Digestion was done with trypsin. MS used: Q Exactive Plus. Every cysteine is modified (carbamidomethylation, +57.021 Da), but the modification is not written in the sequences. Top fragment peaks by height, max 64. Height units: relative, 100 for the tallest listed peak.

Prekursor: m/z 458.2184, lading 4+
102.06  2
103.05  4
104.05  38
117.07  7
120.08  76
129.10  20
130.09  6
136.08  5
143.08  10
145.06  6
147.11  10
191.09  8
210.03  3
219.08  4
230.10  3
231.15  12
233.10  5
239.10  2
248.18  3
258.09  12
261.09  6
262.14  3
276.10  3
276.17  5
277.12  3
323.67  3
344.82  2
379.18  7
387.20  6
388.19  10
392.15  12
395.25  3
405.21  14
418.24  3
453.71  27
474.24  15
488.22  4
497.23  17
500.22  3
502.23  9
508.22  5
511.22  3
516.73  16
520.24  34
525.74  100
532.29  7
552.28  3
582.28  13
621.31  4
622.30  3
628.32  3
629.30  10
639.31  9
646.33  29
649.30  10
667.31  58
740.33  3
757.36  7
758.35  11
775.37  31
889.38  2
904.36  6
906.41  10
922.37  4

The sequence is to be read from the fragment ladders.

The precursor at m/z 458.2184 with charge 4+ has a neutral mass of 1828.844 Da.

y-ion series, C-terminus onward, starting at 19.018 (water plus a proton):
y1 147.11: +128.09 = K
y2 262.14: +115.03 = D
y3 418.24: +156.10 = R
y4 532.29: +114.05 = N
y5 646.33: +114.04 = N
y6 775.37: +129.04 = E
y7 906.41: +131.04 = M
From the final y ion to the full peptide (MH+): 923.44 = residues left unassigned

Starting from a proton (1.007), the b series reads from the N-terminus:
b2 276.17: +275.16 = a gap that could be F + K
b3 405.21: +129.04 = E
b4 520.24: +115.03 = D
b5 667.31: +147.07 = F

The complement of y 906.41 lies 257.14 from b 667.31: a gap that could be E + K, or R + T

The steps fix [275.16 Da]EDF[257.14 Da]MENNRDK, where a mass stands for residues that they leave open.

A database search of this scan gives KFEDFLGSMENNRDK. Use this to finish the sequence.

Gap 275.16 -> KF (275.163)
Gap 257.14 -> LGS (257.138)
Its calculated mass is 1828.841 Da, and the precursor gives 1828.844.

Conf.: 99%
Ion assignments:
y1	147.11
y2	262.14
y3	418.24
y4	532.29
y5	646.33
y5^2	323.67
y6	775.37
y6^2	388.19
y7	906.41
y7^2	453.71
y8^2	497.23
y9^2	525.74
y10^2	582.28
b2	276.17
b3	405.21
b4	520.24
b5	667.31
y1-18	129.10
y1-17	130.09
y5-18	628.32
y5-17	629.30
y6-18	757.36
y6-17	758.35
y6-18^2	379.18
y7-17	889.38
y8-18^2	488.22
y9-18^2	516.73
b3-18	387.20
b4-18	502.23
b5-18	649.30
a2	248.18
a5	639.31
int(GS-28)	117.07
int(GS)	145.06
int(SM-28)	191.09
int(SM)	219.08
int(ME-28)	233.10
int(GSM-18)	258.09
int(ME)	261.09
int(GSM)	276.10
int(FE)	277.12
int(FED)	392.15
immonium E	102.06
immonium M	104.05
immonium F	120.08